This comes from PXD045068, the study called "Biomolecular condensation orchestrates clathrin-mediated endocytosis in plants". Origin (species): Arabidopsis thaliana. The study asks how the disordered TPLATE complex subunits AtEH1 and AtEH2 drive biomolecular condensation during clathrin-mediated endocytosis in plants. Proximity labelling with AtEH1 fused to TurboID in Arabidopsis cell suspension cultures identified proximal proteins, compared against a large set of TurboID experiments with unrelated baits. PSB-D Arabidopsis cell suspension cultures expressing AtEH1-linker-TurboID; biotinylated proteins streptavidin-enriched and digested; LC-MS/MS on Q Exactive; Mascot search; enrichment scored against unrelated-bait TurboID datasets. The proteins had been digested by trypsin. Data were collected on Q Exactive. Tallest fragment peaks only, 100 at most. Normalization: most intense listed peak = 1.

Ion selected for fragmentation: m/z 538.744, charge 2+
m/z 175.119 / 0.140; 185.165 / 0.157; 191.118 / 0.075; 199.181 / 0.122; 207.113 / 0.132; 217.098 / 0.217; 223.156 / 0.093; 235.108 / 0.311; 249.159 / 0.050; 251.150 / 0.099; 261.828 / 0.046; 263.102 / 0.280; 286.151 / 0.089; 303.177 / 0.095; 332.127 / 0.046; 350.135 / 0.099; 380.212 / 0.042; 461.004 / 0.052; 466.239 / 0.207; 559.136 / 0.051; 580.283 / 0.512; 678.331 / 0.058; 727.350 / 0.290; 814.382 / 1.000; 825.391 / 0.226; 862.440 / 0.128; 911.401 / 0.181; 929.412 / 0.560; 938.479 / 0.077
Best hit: FDSFNYQR, very strong
PTMs: none; Elemental formula: C49H65N13O15; Bonds covered: 7 of 7; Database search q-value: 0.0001; Order not fixed by the main ion series: none
Ion assignments: y1 at 175.119; a2 at 235.108; b2 at 263.102; y2-NH3 at 286.151; y2 at 303.177; b3-H2O at 332.127; b3 at 350.135; y3 at 466.239; y4 at 580.283; y5 at 727.350; y6 at 814.382; y7-H2O at 911.401; y7 at 929.412